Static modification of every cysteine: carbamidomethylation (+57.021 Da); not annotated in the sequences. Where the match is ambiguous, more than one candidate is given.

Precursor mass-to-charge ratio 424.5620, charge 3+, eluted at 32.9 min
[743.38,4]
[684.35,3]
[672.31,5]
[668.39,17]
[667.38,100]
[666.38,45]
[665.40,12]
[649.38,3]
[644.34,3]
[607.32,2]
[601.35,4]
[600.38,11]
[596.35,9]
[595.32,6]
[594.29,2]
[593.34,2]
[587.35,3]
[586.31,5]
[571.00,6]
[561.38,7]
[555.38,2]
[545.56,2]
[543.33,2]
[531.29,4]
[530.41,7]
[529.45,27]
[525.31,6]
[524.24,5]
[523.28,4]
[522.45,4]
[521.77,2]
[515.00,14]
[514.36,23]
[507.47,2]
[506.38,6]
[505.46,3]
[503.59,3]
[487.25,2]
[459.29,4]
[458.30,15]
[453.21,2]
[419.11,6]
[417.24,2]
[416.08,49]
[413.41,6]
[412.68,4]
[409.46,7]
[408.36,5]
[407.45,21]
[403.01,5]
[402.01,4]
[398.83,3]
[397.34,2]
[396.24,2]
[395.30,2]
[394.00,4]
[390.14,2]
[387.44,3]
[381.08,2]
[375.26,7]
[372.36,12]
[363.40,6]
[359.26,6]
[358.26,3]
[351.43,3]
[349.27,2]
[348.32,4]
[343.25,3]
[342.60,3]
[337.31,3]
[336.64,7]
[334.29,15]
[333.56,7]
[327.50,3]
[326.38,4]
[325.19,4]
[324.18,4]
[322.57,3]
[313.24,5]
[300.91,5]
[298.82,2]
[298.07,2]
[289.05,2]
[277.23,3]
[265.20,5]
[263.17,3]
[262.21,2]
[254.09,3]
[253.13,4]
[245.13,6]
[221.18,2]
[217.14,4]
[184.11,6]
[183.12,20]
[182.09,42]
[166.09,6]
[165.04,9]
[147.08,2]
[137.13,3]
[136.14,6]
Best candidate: DEAREAAAVRAL - 99%
Share of listed intensity explained: 19%
Backbone bonds with an ion: 5 of 11
Taxon: Homo sapiens
Precursor neutral mass: 1270.664 Da
Peak identities:
mz,ion
245.13,b2
359.26,y3
372.36,b7^2
407.45,b8^2
458.30,y4
459.29,y4 iso1
514.36,y10^2
529.45,y5
530.41,y5 iso1
600.38,y6
672.31,b6
743.38,b7

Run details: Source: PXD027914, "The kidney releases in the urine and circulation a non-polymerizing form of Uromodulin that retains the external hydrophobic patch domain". Biological source: Homo sapiens. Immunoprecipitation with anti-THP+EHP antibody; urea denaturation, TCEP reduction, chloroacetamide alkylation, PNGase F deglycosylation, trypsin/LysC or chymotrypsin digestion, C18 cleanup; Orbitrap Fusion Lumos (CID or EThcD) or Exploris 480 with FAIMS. Sample conditions: method: Orbitrap Fusion Lumos, chymotrypsin digest, CID. The enzyme used for digestion was chymotrypsin. These are CID spectra. The fragment scans are low resolution (about ±0.5 m/z).